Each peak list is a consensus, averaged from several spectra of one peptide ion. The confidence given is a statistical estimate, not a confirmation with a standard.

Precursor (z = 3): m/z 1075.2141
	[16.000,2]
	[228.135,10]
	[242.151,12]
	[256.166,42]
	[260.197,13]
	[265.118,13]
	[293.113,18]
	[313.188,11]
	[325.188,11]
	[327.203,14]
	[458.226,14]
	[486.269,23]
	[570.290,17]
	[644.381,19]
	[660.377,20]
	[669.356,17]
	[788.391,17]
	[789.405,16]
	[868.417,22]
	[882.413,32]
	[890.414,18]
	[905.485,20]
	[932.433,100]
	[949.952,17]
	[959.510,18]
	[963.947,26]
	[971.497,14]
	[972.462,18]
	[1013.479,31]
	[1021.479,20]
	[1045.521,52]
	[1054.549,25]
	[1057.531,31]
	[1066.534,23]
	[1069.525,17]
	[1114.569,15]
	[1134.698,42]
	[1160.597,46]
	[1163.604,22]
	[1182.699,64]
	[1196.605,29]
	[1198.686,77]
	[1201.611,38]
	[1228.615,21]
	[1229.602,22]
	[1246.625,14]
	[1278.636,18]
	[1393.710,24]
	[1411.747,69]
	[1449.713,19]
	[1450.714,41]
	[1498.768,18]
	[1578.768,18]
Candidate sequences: {"ALAAGADVVHFDVMDNHYVPNLTIGPM[Oxidation]VLK": "medium, 80%", "ALAAGADVVHFDVM[Oxidation]DNHYVPNLTIGPMVLK": "very low, 5%"}
Organism: Escherichia coli
Fragment annotation (top candidate): [(256.166, "b3"), (260.197, "y2"), (313.188, "internal LAAG"), (325.188, "internal PNL"), (327.203, "b4"), (570.290, "b7"), (660.377, "y6"), (669.356, "b8"), (882.413, "b17 2+"), (905.485, "b10"), (963.947, "b18 2+"), (1013.479, "b19 2+"), (1134.698, "y11-CH4SO"), (1196.605, "y21-CH4SO 2+"), (1198.686, "y11"), (1228.615, "y21 2+")]

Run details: The sample was taken from Escherichia coli. Precursors were fragmented using HCD.